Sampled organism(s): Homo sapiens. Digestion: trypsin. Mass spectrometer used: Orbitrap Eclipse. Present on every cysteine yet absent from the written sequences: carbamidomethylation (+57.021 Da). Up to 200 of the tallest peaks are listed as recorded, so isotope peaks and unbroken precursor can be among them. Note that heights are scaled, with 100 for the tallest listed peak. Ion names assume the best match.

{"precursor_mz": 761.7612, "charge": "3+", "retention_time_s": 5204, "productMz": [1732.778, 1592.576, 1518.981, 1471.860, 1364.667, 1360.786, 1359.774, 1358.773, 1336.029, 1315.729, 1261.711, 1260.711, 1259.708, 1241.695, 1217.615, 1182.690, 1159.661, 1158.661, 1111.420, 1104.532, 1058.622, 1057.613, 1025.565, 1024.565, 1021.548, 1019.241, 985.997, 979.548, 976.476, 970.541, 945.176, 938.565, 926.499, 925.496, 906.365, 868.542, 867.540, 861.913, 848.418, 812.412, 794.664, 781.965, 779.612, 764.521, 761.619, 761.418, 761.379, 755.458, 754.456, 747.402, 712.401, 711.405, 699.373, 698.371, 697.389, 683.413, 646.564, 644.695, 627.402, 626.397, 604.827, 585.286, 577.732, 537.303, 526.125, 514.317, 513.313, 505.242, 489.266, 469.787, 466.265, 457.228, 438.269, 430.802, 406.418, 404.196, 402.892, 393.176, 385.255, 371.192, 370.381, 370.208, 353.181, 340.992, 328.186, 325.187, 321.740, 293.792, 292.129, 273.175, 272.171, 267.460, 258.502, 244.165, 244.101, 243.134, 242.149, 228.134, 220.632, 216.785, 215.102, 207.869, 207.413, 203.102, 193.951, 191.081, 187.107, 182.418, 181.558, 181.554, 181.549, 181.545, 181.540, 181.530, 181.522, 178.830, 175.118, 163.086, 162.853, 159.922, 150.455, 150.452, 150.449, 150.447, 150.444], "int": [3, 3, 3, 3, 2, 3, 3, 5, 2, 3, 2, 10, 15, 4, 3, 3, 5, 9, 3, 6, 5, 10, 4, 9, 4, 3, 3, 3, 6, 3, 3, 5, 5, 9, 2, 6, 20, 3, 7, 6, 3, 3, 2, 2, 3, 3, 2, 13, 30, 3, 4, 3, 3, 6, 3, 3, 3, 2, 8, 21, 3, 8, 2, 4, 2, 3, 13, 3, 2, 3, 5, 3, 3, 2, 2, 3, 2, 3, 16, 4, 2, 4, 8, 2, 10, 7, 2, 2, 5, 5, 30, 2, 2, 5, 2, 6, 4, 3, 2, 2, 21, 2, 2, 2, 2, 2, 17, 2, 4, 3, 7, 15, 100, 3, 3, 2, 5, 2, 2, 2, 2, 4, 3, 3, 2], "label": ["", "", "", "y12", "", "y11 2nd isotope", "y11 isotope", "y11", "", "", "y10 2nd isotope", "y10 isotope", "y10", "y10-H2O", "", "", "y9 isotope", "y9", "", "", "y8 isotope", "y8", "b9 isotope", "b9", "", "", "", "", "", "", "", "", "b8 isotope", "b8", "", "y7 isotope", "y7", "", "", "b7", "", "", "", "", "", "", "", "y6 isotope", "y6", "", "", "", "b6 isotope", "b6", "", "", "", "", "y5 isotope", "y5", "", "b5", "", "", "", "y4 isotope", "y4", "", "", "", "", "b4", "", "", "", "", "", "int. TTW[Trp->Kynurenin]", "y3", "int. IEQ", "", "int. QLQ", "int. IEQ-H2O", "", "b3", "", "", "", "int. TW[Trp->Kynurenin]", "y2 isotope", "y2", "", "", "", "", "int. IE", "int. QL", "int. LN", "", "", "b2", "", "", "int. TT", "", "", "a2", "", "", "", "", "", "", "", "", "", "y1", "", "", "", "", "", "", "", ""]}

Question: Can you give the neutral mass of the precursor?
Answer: Evaluating 3 × (m/z − 1.00728) gives 2282.262 Da.

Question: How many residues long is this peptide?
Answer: 19 residues in total.

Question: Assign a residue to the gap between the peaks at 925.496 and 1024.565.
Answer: Delta = 99.069; match: valine (V) (residue mass 99.068).

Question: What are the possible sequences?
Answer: DVIEQLNLVTTW[Trp->Kynurenin]LQLQIPR (0.90)

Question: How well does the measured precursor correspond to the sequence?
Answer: Compared with the calculated m/z (761.7618), the error amounts to -0.7 ppm.

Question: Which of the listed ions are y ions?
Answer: y1, y2, y3, y4, y5, y6, y7, y8, y9, y10, y11 and y12.

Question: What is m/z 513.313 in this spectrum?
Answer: The ion at m/z 513.313 is y4, corresponding to the last 4 residues (QIPR), charge 1+.

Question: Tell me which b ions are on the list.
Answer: b2, b3, b4, b5, b6, b7, b8 and b9.